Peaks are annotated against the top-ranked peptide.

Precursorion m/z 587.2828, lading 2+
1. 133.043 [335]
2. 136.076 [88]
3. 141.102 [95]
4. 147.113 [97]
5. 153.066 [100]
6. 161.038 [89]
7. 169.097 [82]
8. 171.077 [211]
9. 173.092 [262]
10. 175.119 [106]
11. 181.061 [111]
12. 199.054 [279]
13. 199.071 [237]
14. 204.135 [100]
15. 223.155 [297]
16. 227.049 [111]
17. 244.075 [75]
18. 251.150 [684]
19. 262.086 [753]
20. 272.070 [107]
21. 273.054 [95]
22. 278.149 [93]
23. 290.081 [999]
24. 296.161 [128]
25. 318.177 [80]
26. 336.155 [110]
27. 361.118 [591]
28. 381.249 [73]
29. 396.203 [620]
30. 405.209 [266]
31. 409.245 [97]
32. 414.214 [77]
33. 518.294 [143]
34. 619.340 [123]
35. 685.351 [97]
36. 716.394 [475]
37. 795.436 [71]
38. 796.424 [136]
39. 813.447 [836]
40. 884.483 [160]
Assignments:
a1: 133.043
AP-CO internal: 141.102
y1: 147.113
AP internal: 169.097
y2: 204.135
a2: 262.086
b2-H2O: 272.070
PPT-H2O internal: 278.149
b2: 290.081
PPT internal: 296.161
y3: 318.177
b3: 361.118
y4: 405.209
PPTI internal: 409.245
y5: 518.294
y6: 619.340
y7: 716.394
y8-H2O: 795.436
y8-NH3: 796.424
y8: 813.447
y9: 884.483
Top candidate: C[Carbamidomethyl]EAPPTISNGK
Conf.: 99%
Alternatives: none close
Mass error: +1.3 ppm
Explained intensity: 61%
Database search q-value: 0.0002
Source protein: Complement component 4 binding protein alpha (C4BPA, A0A3Q2HVB6)
Position in protein: 292-302
Order taken from the database: C1-E2

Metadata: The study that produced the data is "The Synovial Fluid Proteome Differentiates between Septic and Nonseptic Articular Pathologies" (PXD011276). The sample comes from Equus caballus. The sample: material: synovial fluid; health: osteochondrosis; extract: ProteoMiner low-abundance protein enrichment, on-bead tryptic digest. Proteolysis was carried out with trypsin. The experiment used Q Exactive as its mass spectrometer.